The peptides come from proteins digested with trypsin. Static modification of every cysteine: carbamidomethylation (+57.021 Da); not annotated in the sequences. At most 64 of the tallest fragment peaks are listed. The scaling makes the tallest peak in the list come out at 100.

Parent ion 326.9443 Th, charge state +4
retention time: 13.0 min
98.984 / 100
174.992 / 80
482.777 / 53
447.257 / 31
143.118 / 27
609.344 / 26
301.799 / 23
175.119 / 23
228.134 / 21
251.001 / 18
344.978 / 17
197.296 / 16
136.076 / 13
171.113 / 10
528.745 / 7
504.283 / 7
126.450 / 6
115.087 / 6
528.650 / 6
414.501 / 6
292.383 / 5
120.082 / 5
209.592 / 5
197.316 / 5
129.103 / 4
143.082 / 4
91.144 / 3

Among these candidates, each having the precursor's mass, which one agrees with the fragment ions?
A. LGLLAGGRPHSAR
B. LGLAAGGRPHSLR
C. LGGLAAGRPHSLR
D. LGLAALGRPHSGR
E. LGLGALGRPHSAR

Choice C, LGGLAAGRPHSLR.

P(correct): 0.99
Peak identities:
a2	143.118
b2	171.113
y1	175.119
b3	228.134
y8²⁺	447.257
y9²⁺	482.777
y5	609.344